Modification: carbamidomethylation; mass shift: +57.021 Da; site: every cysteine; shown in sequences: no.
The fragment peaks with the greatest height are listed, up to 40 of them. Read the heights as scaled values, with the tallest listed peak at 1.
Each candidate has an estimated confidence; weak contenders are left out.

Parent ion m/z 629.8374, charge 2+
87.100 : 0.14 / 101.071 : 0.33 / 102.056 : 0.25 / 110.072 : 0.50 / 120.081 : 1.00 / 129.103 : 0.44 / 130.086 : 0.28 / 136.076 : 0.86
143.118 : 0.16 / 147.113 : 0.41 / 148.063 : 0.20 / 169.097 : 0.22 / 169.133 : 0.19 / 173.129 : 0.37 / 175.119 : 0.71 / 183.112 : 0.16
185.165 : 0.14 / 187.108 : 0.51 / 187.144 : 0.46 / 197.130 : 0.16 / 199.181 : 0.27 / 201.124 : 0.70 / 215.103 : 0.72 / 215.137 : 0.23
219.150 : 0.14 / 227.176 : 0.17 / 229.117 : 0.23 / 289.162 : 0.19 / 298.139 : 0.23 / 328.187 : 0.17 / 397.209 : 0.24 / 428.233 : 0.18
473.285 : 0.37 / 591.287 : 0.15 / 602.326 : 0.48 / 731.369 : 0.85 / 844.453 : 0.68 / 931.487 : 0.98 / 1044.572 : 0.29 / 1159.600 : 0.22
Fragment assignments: 175.119 y1, 289.162 y2, 473.285 y4, 602.326 y5, 731.369 y6, 844.453 y7, 931.487 y8, 1044.572 y9, 1159.600 y10, 215.103 b2, 328.187 b3, 397.209 b4-H2O, 187.108 a2, 173.129 internal LS-CO, 183.112 internal LS-H2O, 201.124 internal LS, 229.117 internal DL, 102.056 imm(E)
Possible identities: {"VDLSLEEALNR": "high, 99%"}
Monoisotopic mass: 1257.6565 Da
Mass error: +3.0 ppm
Bonds covered: 9 of 10
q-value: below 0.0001
Precursor neutral mass: 1257.660 Da

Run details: Organisms in this study: Caenorhabditis elegans and Homo sapiens. The protease used was trypsin. Spectra from Q Exactive HF, fragmentation method HCD.